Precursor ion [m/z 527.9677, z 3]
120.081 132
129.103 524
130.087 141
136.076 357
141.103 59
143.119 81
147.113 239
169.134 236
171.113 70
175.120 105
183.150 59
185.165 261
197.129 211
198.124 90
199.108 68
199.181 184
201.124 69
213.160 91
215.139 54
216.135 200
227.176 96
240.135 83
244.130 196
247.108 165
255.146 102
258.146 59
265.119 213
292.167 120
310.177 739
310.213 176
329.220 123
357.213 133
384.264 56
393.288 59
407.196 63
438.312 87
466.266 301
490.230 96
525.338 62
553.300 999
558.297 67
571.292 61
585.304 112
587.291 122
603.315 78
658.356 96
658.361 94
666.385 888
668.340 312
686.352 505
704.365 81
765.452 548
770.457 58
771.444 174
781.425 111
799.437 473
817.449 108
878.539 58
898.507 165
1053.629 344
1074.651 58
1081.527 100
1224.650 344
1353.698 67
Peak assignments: 147.113 (y1); 310.177 (y2); 466.266 (y4); 553.300 (y5); 666.385 (y6); 765.452 (y7); 878.539 (y8); 1074.651 (y10); 704.365 (b6); 817.449 (b7); 129.103 (y1-H2O); 130.087 (y1-NH3); 292.167 (y2-H2O); 490.230 (b4-H2O); 686.352 (b6-H2O); 799.437 (b7-H2O); 898.507 (b8-H2O); 265.119 (a2); 169.134 (internal-PV-CO); 185.165 (internal-VI-CO); 197.129 (internal-PV); 198.124 (internal-SK-H2O); 201.124 (internal-LS); 213.160 (internal-VI); 216.135 (internal-SK); 240.135 (internal-LSG-H2O); 244.130 (internal-SGV); 258.146 (internal-LSG); 310.213 (internal-PVI); 357.213 (internal-VLSG); 407.196 (internal-SGVY); 438.312 (internal-KPVI); 136.076 (imm. Y)
Putative peptide: EYSKPVIVLSGVYK
Posterior probability: 99%
Calculated mass: 1580.8814 Da | Error: -0.1 ppm | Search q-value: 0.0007 | Protein match: Translation initiation factor eIF2B subunit beta (SMACR_05527, A0A8S8ZTR9) | Precursor neutral mass: 1580.881 Da | Residues whose order the peaks leave open: E1-K4, P5-V6, G11-V12

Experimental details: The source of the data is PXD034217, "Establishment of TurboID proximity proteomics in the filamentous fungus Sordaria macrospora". Taxon: Sordaria macrospora. Sample details: material: mycelium; medium: Sordaria Westergaard's medium with 50 nM biotin and 40 mg/L arginine; time: 4 days growth; treatment: biotin boost 10 µM, 30 min; extract: biotin affinity purification (Strep-Tactin). The proteins underwent trypsin digestion. Mass spectrometer used: Q Exactive HF. These are deconvoluted peaks, so an ion of higher charge, the precursor included, can appear at its 1+ m/z.